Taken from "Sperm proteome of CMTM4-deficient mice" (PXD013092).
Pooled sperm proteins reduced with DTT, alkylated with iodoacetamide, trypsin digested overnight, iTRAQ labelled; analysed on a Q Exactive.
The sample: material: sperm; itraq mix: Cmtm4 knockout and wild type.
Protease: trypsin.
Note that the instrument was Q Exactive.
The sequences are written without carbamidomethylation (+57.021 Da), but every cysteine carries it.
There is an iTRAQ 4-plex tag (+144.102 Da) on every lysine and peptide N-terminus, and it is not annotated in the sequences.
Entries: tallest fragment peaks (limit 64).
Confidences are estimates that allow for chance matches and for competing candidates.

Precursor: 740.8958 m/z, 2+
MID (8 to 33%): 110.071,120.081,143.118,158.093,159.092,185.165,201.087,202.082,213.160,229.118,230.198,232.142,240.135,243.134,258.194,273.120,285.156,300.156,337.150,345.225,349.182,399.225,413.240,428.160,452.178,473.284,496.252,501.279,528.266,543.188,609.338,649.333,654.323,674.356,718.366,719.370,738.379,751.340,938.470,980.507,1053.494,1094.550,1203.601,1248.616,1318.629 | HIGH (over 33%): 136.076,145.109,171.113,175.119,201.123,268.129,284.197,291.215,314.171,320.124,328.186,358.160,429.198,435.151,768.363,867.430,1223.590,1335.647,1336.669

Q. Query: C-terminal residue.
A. Arginine, i.e. R.

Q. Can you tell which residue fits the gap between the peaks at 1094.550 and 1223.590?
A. The step is 129.040; glutamate (E) has residue mass 129.043 and matches it.

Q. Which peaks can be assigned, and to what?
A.
mz,ion
175.119,y1
345.225,y3
609.338,y5
738.379,y6
867.430,y7
980.507,y8
1094.550,y9
1223.590,y10
258.194,b1
501.279,b3
158.093,y1-17
230.198,a1
473.284,a3
136.076,Imm-Y
145.109,tag ion

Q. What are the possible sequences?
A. IENLEEYTGLR, probability 90%

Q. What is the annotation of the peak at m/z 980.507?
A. m/z: 980.507 | Ion: y8 | Description: the last 8 residues (LEEYTGLR), charge 1+

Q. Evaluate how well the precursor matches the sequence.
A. Theory gives m/z 740.8918; the error is then +5.4 ppm.